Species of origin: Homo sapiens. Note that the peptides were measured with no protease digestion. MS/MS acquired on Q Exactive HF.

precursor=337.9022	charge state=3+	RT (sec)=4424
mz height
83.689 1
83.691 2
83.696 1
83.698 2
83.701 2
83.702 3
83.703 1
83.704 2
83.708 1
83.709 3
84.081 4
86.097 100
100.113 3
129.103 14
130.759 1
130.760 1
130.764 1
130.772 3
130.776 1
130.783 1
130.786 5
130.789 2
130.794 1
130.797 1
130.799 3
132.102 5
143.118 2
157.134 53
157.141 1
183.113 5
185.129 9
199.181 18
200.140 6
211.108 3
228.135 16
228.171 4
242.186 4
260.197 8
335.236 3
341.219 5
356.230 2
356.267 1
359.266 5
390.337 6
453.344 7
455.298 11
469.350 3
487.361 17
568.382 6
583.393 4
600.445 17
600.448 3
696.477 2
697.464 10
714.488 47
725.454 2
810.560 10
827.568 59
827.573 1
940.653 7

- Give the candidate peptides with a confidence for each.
  1. ALLNIKVKL 0.99

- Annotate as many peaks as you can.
  immonium L/I	86.097
a2	157.134
y6	714.488
y4	487.361
y5	600.445
int LN	228.135
int NIKV	455.298
y6-NH3	697.464
b2	185.129
y2	260.197
y8	940.653
int LN-CO	200.140
y1	132.102
int LLN	341.219
y3	359.266
y2-H2O	242.186
int KV	228.171
immonium K-NH3	84.081
y4-H2O	469.350
int NIK	356.230
int KVK	356.267
y7	827.573

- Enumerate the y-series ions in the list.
  y1, y2, y3, y4, y5, y6, y7 and y8.

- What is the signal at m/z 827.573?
  You are looking at y7 at m/z 827.573, which corresponds to the last 7 residues (LNIKVKL), charge 1+.